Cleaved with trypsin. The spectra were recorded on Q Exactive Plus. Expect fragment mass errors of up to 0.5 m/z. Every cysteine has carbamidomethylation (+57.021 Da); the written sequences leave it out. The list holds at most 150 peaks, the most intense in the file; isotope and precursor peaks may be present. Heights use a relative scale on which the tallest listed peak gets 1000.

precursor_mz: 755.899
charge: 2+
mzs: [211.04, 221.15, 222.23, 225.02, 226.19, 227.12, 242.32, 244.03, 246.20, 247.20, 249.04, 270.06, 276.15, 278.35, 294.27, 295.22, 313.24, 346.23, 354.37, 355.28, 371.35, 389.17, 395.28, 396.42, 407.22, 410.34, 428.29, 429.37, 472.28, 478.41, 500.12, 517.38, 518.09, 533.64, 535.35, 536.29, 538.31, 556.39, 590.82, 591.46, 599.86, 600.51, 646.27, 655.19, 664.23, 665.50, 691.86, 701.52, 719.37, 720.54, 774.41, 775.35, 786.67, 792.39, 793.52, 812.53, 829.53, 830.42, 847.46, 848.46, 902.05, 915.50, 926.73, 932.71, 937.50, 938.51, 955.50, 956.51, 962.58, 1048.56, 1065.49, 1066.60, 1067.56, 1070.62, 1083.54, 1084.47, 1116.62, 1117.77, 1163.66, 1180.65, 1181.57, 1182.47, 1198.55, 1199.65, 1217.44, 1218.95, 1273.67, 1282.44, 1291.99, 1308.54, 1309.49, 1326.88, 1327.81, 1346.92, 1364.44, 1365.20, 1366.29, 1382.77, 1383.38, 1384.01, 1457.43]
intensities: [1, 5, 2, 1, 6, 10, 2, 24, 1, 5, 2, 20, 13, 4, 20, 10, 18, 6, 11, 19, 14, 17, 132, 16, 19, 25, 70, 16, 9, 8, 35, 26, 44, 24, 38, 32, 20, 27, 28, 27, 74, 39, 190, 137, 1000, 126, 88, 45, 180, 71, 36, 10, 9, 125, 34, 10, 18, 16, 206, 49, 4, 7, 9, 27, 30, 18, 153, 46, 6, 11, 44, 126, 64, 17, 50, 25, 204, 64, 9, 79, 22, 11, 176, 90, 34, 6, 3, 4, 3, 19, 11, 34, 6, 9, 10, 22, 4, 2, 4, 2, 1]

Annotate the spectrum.
395.28	y(3) +TFK
664.23	y(6) +PGD
792.39	y(7) +K
955.50	y(8) +Y
1083.54	y(9) +Q
1198.55	y(10) +D
599.86	y(10)++
428.29	b(4)
556.39	b(5) +Q
719.37	b(6) +Y
847.46	b(7) +K
1116.62	b(10) +PGD
646.27	y(6)-H2O
774.41	y(7)-H2O
937.50	y(8)-H2O
1065.49	y(9)-H2O
1066.60	y(9)-NH3
1180.65	y(10)-H2O
590.82	y(10)-H2O++
410.34	b(4)-H2O
538.31	b(5)-H2O
396.42	y(3) isotope
429.37	b(4) isotope
793.52	y(7) isotope
848.46	b(7) isotope
956.51	y(8) isotope
1067.56	y(9)-NH3 isotope
1084.47	y(9) isotope
1117.77	b(10) isotope

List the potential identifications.
1. AIKDQYKPGDTFK (prob. 0.99)

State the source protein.
Probable tRNA sulfurtransferase (thiI, O34595), residues 95 to 107.

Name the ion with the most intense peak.
Ion y(6) is the peak at m/z 664.23: the last 6 residues (PGDTFK), charge 1+.

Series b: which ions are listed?
b4, b5, b6, b7 and b10.

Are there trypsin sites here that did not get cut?
1 left uncut: after K3.